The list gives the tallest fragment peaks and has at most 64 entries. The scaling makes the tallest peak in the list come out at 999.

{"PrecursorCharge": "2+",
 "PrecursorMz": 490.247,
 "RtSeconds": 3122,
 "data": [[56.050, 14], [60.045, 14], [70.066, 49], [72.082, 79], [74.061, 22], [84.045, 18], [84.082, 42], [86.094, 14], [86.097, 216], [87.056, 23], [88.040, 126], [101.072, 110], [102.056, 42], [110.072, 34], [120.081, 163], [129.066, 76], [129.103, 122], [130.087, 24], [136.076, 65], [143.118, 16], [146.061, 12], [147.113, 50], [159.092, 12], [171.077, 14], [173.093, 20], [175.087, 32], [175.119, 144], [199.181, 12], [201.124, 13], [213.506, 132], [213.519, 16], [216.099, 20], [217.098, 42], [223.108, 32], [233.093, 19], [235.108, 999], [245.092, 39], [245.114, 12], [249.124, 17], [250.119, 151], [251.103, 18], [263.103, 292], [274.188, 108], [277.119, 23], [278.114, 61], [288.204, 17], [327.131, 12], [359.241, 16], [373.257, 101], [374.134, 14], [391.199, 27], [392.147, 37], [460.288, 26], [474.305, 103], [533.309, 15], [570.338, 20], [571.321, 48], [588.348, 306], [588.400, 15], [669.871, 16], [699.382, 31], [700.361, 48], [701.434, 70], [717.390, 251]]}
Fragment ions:
175.119 y1
274.188 y2
373.257 y3
474.305 y4
588.348 y5
717.390 y6
263.103 b2
392.147 b3
570.338 y5-H2O
571.321 y5-NH3
699.382 y6-H2O
700.361 y6-NH3
245.092 b2-H2O
374.134 b3-H2O
88.040 a1
235.108 a2
201.124 internal-TV
216.099 internal-NT
249.124 internal-FE-CO
277.119 internal-FE
72.082 imm V
74.061 imm T
84.045 imm E-H2O
87.056 imm N
102.056 imm E
120.081 imm F
Peptide call: DFENTVVR - 0.99
Elemental formula: C42H66N12O15 | Calculated monoisotopic mass: 978.4771 Da | Share of listed intensity explained: 65% | Bonds covered: 6 of 7 | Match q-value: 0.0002 | Order not fixed by the main ion series: D1-F2

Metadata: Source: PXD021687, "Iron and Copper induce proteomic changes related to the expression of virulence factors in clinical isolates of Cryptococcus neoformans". The sample derives from Cryptococcus neoformans VNI. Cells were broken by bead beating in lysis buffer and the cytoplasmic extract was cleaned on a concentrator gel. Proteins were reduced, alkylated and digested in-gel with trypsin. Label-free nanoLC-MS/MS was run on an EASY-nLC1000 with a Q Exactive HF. Experimental condition: strain: clinical isolate 2807 (VNI); material: cytoplasmic protein extract of yeast cells; medium: minimal medium. The peptides result from digestion with trypsin. Instrument = Q Exactive HF.